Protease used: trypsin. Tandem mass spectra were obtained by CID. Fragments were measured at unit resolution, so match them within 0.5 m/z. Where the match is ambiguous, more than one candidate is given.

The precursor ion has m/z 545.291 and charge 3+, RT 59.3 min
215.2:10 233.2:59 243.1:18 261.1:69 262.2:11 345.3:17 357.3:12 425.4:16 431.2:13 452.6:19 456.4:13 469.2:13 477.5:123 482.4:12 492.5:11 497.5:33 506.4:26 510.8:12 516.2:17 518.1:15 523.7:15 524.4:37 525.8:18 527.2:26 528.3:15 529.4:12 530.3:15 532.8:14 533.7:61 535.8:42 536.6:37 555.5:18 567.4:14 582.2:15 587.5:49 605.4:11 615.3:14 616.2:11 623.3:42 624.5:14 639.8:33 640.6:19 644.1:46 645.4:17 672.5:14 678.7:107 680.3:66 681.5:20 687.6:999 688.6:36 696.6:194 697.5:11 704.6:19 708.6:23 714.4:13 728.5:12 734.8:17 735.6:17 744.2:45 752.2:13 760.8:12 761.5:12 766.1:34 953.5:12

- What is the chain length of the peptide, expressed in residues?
  It contains 14 residues.

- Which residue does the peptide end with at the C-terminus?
  Lysine (K)

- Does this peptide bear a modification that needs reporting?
  The answer is no.

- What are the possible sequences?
  FLSLDHQGLVVYDK
Match probability: 98%
Runners-up: none

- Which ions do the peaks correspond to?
  524.4 y4; 623.3 y5; 587.5 y10 2+; 644.1 y11 2+; 687.6 y12 2+; 261.1 b2; 233.2 a2; 678.7 y12-H2O 2+ or b12-NH3 2+; 624.5 y5 iso1

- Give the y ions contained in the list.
  y4, y5, y10, y11 and y12.

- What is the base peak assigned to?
  Identity of m/z 687.6: y12 2+ - the last 12 residues (SLDHQGLVVYDK), charge 2+.

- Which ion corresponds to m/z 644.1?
  m/z 644.1 is due to y11 2+, that is, the last 11 residues (LDHQGLVVYDK), charge 2+.

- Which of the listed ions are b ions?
  b2.